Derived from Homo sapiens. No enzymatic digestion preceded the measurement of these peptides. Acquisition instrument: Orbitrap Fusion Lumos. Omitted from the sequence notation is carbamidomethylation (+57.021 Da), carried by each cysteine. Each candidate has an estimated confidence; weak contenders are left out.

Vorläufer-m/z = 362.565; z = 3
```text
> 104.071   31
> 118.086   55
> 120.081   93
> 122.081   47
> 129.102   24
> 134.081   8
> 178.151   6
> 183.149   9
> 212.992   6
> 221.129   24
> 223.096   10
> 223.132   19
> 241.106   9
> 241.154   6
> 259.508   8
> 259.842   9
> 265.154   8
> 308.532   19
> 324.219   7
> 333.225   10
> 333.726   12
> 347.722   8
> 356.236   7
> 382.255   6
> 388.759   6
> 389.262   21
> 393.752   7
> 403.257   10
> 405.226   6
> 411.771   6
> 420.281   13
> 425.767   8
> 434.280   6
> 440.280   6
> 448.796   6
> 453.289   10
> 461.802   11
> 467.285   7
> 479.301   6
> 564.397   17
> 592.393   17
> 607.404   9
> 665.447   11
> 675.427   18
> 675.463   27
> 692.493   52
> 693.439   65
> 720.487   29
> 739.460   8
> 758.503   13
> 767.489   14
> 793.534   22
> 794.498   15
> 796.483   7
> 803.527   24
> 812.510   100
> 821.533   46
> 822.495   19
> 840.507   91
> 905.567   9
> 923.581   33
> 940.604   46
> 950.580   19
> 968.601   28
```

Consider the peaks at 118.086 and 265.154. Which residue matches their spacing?
For a gap of 147.068, the match is phenylalanine (F), with residue mass 147.068.

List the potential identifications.
KPRKPITFV
Confidence: 99%
Could also be: none

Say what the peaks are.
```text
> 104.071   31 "unknown"
> 118.086   55 "y1"
> 120.081   93 "imm F"
> 122.081   47 "unknown"
> 129.102   24 "unknown"
> 134.081   8 "unknown"
> 178.151   6 "unknown"
> 183.149   9 "unknown"
> 212.992   6 "unknown"
> 221.129   24 "unknown"
> 223.096   10 "unknown"
> 223.132   19 "unknown"
> 241.106   9 "unknown"
> 241.154   6 "unknown"
> 259.508   8 "unknown"
> 259.842   9 "unknown"
> 265.154   8 "y2"
> 308.532   19 "unknown"
> 324.219   7 "unknown"
> 333.225   10 "unknown"
> 333.726   12 "unknown"
> 347.722   8 "unknown"
> 356.236   7 "unknown"
> 382.255   6 "b3"
> 388.759   6 "unknown"
> 389.262   21 "unknown"
> 393.752   7 "unknown"
> 403.257   10 "unknown"
> 405.226   6 "unknown"
> 411.771   6 "unknown"
> 420.281   13 "unknown"
> 425.767   8 "unknown"
> 434.280   6 "unknown"
> 440.280   6 "unknown"
> 448.796   6 "unknown"
> 453.289   10 "unknown"
> 461.802   11 "unknown"
> 467.285   7 "unknown"
> 479.301   6 "y8(2+)"
> 564.397   17 "unknown"
> 592.393   17 "internal PRKPI"
> 607.404   9 "b5"
> 665.447   11 "unknown"
> 675.427   18 "unknown"
> 675.463   27 "unknown"
> 692.493   52 "a6"
> 693.439   65 "internal PRKPIT"
> 720.487   29 "b6"
> 739.460   8 "unknown"
> 758.503   13 "unknown"
> 767.489   14 "unknown"
> 793.534   22 "a7"
> 794.498   15 "unknown"
> 796.483   7 "unknown"
> 803.527   24 "b7-18"
> 812.510   100 "unknown"
> 821.533   46 "b7"
> 822.495   19 "unknown"
> 840.507   91 "unknown"
> 905.567   9 "unknown"
> 923.581   33 "unknown"
> 940.604   46 "a8"
> 950.580   19 "unknown"
> 968.601   28 "b8"
```